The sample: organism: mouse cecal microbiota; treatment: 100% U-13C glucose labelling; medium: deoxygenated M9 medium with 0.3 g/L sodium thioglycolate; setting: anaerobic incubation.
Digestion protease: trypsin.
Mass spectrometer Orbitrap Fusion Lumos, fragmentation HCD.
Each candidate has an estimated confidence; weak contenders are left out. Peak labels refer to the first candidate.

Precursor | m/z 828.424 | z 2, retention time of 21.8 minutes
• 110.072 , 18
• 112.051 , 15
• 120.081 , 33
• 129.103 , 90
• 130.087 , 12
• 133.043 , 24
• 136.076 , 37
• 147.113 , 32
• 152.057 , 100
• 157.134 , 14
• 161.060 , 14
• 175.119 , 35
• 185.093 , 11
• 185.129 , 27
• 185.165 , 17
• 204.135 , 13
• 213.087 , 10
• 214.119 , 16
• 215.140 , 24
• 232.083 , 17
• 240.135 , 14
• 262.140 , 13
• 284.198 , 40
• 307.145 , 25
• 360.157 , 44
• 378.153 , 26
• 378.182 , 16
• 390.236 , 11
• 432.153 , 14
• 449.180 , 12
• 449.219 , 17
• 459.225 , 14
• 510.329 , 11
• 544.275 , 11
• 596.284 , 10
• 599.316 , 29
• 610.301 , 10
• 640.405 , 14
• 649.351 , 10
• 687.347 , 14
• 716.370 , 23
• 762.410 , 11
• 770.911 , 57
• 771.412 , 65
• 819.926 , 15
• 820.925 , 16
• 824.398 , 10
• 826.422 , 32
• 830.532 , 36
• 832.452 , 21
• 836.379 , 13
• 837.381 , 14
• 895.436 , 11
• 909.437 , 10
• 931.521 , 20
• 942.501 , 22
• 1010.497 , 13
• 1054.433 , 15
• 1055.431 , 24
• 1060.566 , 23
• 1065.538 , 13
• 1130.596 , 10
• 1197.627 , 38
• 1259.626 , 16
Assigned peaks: imm. H at 110.072, imm. F at 120.081, y1-H2O at 129.103, y1-NH3 at 130.087, y1 at 147.113, a2 at 185.093, b2 at 213.087, y2 at 262.140, b3 at 360.157, y3 at 390.236, b4 at 459.225, b5 at 596.284, y11++ at 599.316, PFVHE internal at 610.301, y14++ at 770.911, y14++ 13C at 771.412, b7 at 824.398, y8 at 832.452, b8 at 895.436, y9 at 931.521, y10 at 1060.566, y11 at 1197.627
Matches:
1. DPFVHEVAGNSLKDK (near certain, 99%)
Chemical formula: C73H114N20O24
Theoretical neutral mass: 1654.8315 Da
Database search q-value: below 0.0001
Precursor neutral mass: 1654.833 Da